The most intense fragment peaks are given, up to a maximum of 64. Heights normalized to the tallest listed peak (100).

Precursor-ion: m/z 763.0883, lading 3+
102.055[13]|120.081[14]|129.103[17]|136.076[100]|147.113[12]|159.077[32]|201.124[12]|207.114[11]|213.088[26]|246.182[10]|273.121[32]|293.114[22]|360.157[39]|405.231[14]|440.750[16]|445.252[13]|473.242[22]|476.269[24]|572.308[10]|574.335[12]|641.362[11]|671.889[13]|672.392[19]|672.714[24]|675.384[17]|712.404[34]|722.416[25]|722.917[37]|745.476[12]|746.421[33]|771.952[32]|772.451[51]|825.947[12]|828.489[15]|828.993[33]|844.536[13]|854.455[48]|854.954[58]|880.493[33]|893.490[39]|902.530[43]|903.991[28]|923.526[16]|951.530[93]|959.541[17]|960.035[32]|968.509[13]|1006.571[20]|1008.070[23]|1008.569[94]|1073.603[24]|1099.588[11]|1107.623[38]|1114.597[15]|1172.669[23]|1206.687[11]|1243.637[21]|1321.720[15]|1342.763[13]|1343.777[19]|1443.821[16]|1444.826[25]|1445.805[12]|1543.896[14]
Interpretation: TGNPDFIVTGIVNDVTLREVK - 0.99
PTMs: none
Matched intensity: 30%
Cleavages seen: 12 of 20
Protein: Lipoprotein, putative (DVU_0761, Q72E18)
Location: 111-131
Observed mass: 2286.243 Da
Residues the ladder does not order: T1-G2, P4-F6, G10-I11, V15-E19
Annotation: y14^2+ isotope at 772.451, y13^2+ isotope at 722.917, b2 at 159.077, b3 at 273.121, y14^2+ at 771.952, y13 isotope at 1444.826, y13^2+ at 722.416, y9 at 1073.603, y10 at 1172.669, y18^2+ at 1008.070, y12^2+ isotope at 672.392, y12 isotope at 1343.777, y8 at 959.541, y1-18 at 129.103, y13 at 1443.821, y15^2+ at 828.489, immonium F at 120.081, y12 at 1342.763, immonium E at 102.055, y7 at 844.536, y12^2+ at 671.889, y1 at 147.113, y2 at 246.182

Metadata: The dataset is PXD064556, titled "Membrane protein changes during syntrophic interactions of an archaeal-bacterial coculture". The study's record names Nitratidesulfovibrio vulgaris str. Hildenborough and Methanococcus maripaludis S2. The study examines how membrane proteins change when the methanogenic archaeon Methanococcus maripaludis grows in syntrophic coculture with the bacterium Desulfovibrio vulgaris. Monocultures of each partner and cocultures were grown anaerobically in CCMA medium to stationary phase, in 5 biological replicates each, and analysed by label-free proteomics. Sample conditions: material: whole cells; medium: CCMA medium, anaerobic, 37 °C; time: stationary phase. Digestion protease: trypsin. The spectra come from Orbitrap Exploris 480, and fragmentation was by HCD.